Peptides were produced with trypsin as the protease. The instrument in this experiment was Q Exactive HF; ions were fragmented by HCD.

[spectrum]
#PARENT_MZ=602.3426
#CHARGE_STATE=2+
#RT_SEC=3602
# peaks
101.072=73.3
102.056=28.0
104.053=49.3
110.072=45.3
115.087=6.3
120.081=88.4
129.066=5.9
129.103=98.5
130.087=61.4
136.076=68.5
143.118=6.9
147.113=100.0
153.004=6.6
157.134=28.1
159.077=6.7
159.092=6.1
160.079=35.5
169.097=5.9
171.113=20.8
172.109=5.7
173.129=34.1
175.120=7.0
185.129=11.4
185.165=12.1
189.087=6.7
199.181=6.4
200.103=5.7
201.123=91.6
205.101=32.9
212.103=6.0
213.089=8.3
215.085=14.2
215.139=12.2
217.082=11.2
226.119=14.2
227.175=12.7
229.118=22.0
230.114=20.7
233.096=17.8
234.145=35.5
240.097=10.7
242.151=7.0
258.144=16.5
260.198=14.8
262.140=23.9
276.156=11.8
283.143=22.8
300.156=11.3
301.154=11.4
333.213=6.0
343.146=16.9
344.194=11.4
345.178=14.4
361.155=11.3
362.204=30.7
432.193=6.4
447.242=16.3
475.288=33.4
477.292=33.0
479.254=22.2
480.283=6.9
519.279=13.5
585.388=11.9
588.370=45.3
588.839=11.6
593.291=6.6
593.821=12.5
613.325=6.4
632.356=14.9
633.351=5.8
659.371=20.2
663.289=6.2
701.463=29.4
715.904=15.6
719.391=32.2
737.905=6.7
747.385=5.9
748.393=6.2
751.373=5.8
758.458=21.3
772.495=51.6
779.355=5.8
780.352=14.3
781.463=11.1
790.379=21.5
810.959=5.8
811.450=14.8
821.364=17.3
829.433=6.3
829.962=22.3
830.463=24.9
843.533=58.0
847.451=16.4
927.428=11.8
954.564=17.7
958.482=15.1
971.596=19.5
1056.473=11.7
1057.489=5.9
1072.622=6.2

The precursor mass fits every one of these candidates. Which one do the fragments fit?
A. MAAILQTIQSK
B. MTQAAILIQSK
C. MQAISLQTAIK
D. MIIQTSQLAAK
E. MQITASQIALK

Best fit: B
Matching the b and y ions to the spectrum gives 5 for A, 12 for B, 3 for C, 3 for D and 3 for E.

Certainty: secure, 99%
Interpreted peaks: 147.113 (y1) | 234.145 (y2) | 362.204 (y3) | 475.288 (y4) | 588.370 (y5) | 701.463 (y6) | 772.495 (y7) | 843.533 (y8) | 971.596 (y9) | 233.096 (b2) | 361.155 (b3) | 432.193 (b4) | 129.103 (y1-H2O) | 130.087 (y1-NH3) | 344.194 (y3-H2O) | 345.178 (y3-NH3) | 954.564 (y9-NH3) | 477.292 (y9-H2O²⁺) | 215.085 (b2-H2O) | 343.146 (b3-H2O) | 205.101 (a2) | 283.143 (int(TQA-H2O)) | 301.154 (int(TQA)) | 101.072 (imm. Q) | 104.053 (imm. M)